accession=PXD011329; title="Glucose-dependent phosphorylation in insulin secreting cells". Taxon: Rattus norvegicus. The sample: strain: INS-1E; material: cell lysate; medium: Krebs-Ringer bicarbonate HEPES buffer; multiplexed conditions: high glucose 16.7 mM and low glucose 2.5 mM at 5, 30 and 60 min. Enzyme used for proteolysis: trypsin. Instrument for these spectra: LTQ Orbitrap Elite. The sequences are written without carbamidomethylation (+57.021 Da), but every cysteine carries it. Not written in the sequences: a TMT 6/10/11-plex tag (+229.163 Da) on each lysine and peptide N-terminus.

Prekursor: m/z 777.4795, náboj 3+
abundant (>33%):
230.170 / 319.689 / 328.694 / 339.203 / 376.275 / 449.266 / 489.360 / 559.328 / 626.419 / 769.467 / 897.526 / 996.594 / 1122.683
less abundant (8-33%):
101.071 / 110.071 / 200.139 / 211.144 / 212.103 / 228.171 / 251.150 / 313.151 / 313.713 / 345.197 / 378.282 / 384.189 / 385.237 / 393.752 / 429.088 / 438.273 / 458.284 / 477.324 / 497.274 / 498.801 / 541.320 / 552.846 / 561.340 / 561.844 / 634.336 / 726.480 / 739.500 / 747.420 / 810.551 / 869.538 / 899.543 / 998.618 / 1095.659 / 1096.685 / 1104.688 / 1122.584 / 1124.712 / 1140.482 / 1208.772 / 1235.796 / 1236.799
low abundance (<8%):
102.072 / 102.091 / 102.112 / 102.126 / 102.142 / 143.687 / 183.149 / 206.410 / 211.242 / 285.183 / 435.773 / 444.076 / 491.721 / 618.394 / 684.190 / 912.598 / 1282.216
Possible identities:
  DITPLQVVLPNTALHLK	99%
Mods: only the fixed ones; Intensity explained: 63%; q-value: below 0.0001; Protein: Major vault protein (Mvp, Q62667); Protein's organism: Rattus norvegicus; Measured neutral mass: 2329.417 Da
Peak annotations:
b3 559.328
b6 897.526
y8 1122.683
y1 376.275
y3 626.419
b5 769.467
y2 489.360
int(PLQ) 339.203
tag ion 230.170
b7 996.594
y8^2 561.844
Imm-Q 101.071
b1 345.197
b8 1095.659
y4 739.500
y3^2 313.713
b3-H2O 541.320
b2 458.284
Imm-H 110.071
int(PN) 212.103
int(PLQV) 438.273
int(PNT) 313.151
int(LH) 251.150
int(PNTA) 384.189
int(PNTAL) 497.274
int(PL) 211.144
int(PL-CO) 183.149